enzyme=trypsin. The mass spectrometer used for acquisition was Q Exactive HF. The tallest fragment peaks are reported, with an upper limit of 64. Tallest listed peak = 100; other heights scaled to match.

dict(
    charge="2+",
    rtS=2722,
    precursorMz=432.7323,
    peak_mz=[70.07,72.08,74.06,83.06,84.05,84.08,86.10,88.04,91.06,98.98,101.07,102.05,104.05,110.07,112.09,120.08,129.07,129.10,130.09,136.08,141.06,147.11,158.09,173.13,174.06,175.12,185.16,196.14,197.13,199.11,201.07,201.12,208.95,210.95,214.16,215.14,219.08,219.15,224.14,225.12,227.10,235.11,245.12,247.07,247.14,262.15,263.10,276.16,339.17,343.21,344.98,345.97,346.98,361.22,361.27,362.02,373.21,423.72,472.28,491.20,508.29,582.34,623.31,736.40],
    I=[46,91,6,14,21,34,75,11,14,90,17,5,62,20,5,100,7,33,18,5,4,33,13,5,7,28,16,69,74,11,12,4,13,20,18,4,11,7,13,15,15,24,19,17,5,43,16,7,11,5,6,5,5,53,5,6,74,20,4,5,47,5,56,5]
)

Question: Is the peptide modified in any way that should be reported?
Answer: None to report.

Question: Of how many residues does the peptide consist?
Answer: Number of residues: 7.

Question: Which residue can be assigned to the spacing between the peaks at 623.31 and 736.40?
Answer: It works out to 113.09, which fits leucine or isoleucine (L/I) (residue mass 113.08).

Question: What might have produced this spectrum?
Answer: QLDFVSR
Conf.: near certain, 99%
Could also be: nothing close

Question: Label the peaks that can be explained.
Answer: [(72.08, "imm(V)"), (84.05, "imm(Q-NH3)"), (86.10, "imm(L/I)"), (88.04, "imm(D)"), (101.07, "a1+"), (112.09, "imm(R-NH3)"), (120.08, "imm(F)"), (158.09, "y1-NH3+"), (175.12, "y1+"), (214.16, "a2+"), (219.15, "internal FV-CO"), (224.14, "b2-H2O+"), (225.12, "b2-NH3+"), (235.11, "internal DF-CO"), (245.12, "y2-NH3+"), (247.14, "internal FV"), (262.15, "y2+"), (263.10, "internal DF"), (339.17, "b3-H2O+"), (343.21, "y3-H2O+"), (361.22, "y3+"), (423.72, "precursor-H2O++"), (508.29, "y4+"), (623.31, "y5+"), (736.40, "y6+")]